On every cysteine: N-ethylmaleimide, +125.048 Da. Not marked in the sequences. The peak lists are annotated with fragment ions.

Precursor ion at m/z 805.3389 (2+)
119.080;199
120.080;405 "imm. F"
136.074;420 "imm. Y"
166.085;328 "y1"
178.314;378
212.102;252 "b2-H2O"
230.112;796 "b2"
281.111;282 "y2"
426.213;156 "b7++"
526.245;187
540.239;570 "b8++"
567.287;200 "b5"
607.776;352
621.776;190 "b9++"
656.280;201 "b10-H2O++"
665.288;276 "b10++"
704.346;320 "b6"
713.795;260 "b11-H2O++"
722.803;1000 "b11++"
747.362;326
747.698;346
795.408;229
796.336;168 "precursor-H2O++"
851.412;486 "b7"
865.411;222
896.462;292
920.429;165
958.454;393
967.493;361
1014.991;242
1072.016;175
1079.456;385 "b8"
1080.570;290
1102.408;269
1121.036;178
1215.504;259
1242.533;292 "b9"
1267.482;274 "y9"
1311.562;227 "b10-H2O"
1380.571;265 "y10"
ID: TQIHSHFCYSDF, probability 99%
Formula: C73H96N18O22S
Cleavages seen: 9 of 11
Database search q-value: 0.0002
Measured neutral mass: 1608.663 Da

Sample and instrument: Organisms in this study: Yarrowia lipolytica and Rhodotorula toruloides. Experimental condition: strain: IFO0880; material: cells; method: label-free data-dependent acquisition, Orbitrap Fusion Lumos. Proteins were subjected to digestion with trypsin. Spectra were acquired by HCD fragmentation.